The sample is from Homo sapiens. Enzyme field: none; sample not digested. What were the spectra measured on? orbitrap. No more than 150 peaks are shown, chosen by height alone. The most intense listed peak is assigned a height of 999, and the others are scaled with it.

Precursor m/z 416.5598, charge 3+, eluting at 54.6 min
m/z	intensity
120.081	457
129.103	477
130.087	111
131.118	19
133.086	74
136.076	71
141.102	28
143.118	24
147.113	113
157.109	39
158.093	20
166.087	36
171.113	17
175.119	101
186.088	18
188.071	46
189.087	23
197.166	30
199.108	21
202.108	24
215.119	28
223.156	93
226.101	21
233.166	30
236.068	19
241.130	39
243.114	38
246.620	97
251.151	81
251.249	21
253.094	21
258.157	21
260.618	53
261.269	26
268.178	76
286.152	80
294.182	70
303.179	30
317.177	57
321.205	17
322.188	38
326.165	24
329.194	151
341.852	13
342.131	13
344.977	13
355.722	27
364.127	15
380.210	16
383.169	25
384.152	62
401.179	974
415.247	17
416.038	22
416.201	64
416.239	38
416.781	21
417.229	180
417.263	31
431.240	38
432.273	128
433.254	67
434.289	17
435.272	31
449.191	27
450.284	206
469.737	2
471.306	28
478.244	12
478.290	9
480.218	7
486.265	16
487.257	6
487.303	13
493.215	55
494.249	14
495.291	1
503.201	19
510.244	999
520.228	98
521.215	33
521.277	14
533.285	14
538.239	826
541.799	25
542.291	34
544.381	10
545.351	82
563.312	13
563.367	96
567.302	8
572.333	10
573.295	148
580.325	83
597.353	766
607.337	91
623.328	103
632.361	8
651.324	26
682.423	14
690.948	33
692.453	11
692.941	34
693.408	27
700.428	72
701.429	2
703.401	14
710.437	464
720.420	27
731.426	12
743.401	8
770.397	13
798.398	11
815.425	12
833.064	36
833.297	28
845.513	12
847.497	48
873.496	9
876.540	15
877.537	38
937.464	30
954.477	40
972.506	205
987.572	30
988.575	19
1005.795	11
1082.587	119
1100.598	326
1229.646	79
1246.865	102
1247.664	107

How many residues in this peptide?
9 amino acid residues.

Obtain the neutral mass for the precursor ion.
The value is 1246.658 Da, the product of (m/z − 1.00728) and 3.

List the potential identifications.
REDHLFRKF [near certain]

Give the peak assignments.
ion	m/z
imm F	120.081
y1+	166.087
internal HL-CO	223.156
internal HL	251.151
internal DH	253.094
a2+	258.157
b4-H2O++	260.618
b2+	286.152
y2+	294.182
b5++	326.165
y5++	355.722
b3-H2O+	383.169
b3-NH3+	384.152
b3+	401.179
internal LFR	417.263
y3-H2O+	432.273
y3-NH3+	433.254
y3+	450.284
a4+	510.244
b4-H2O+	520.228
b4-NH3+	521.215
b8-NH3++	533.285
b4+	538.239
b8++	541.799
y4-NH3+	580.325
y4+	597.353
a5+	623.328
b5+	651.324
y5-NH3+	693.408
y5+	710.437
a6+	770.397
b6+	798.398
y6+	847.497
b7-NH3+	937.464
b8+	1082.587
p+	1247.664